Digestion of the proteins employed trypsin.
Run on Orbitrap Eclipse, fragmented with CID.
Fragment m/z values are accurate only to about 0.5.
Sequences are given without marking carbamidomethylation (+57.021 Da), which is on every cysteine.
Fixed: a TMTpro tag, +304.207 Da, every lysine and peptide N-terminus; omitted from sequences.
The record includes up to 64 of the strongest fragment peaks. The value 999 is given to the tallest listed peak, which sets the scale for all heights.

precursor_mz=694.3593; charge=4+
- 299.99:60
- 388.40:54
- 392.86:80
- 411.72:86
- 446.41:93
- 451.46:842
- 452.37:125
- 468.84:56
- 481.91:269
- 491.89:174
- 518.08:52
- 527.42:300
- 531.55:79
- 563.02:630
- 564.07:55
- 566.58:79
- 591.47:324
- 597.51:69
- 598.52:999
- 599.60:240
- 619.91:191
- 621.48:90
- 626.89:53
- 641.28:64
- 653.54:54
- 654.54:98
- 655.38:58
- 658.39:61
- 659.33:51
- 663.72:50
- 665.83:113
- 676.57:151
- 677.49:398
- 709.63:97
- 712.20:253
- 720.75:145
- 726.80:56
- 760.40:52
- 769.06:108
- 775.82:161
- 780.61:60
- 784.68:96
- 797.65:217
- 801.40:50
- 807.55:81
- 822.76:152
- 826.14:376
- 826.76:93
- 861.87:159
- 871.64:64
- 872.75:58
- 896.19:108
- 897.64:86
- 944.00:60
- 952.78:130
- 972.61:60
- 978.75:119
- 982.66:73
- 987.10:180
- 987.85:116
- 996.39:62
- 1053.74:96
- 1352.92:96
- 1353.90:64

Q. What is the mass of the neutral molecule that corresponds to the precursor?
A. The expression (m/z − 1.00728) × 4 evaluates to 2773.408 Da.

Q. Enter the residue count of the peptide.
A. 20 residues long.

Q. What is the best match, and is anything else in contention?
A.
#1 TATMLCAAGGNPDPEISWFK [99%]

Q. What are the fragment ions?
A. y2 (598.52) | y1 (451.46) | b8^2 (563.02) | y12^2 (826.14) | b9^2 (591.47) | b7^2 (527.42) | y9^2 (712.20) | y2 13C (599.60) | y11^2 (797.65) | b10^2 (619.91) | b17-18^2 (987.10) | b6^2 (491.89) | y13^2 (861.87) | b5 or b14-18^2 (822.76) | b16^2 (952.78) | y1 13C (452.37) | b15^2 (896.19) | y10^2 (769.06) | b4 (709.63) | b7 (1053.74) | b11 (1352.92) | y3 (784.68) | y3^2 (392.86) | b6 (982.66) | y4 (871.64) | b11 13C (1353.90) | b17^2 (996.39) | y2^2 (299.99) | y8^2 (663.72)

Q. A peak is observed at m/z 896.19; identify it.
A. Assignment for m/z 896.19: b15^2, i.e. the first 15 residues (TATMLCAAGGNPDPE), charge 2+.

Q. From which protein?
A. Receptor-type tyrosine-protein phosphatase F (PTPRF, P10586), residues 151 to 170.